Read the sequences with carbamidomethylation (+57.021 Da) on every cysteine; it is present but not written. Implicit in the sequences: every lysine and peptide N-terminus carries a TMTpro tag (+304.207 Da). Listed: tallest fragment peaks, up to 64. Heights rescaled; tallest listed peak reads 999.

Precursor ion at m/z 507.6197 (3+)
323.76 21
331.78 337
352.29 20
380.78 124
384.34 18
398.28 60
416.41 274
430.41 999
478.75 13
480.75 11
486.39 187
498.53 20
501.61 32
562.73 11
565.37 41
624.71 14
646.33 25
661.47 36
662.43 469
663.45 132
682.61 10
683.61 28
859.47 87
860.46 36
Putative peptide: GM[Oxidation]HGGVPGGK [75%]; alternatively EDNPVPNK [25%]
Peaks accounted for (top candidate):
mz,ion
565.37,y3
662.43,y4
331.78,y4++
646.33,b3
323.76,b3++
352.29,b4++
380.78,b5++
859.47,b6
430.41,b6++
501.61,precursor-H2O+++
663.45,y4 isotope
860.46,b6 isotope

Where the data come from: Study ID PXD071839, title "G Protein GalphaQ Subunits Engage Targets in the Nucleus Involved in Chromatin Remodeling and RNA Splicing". Sample organism: Homo sapiens. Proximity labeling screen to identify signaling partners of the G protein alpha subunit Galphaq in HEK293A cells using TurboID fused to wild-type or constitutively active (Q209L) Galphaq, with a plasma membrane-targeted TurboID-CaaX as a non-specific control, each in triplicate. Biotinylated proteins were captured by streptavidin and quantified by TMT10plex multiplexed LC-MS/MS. Experimental condition: strain: HEK293A; material: cells; extract: streptavidin pulldown of biotinylated proteins; multiplexed conditions: Galphaq(Q209L)-TurboID, Galphaq(wild type)-TurboID, TurboID-CaaX control. Digestion enzyme: trypsin. Measured on Orbitrap Fusion (CID). Low-resolution MS/MS; allow 0.5 m/z on fragment masses.